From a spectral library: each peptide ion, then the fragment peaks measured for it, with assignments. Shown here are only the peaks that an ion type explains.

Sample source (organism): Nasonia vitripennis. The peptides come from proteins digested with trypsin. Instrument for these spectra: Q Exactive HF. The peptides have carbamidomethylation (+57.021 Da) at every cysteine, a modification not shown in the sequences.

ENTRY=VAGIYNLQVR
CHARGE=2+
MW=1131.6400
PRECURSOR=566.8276
Mass  Rel. Int.  assignment
84.045  21  imm(Q-NH3)
86.097  522  imm(L/I)
87.056  27  imm(N)
101.071  19  imm(Q)
136.076  225  imm(Y)
143.118  739  a2+
171.112  485  b2+
175.119  198  y1+
228.134  472  b3+
242.149  69  internal LQ
274.188  56  y2+
278.111  56  internal YN
313.222  295  a4+
341.219  31  b4+
391.196  17  internal IYN
402.247  136  y3+
515.326  118  y4+
629.372  282  y5+
775.406  19  y6-NH3+
792.434  999  y6+
905.506  80  y7+
962.540  541  y8+
1033.573  161  y9+
Reliability: firm, 99%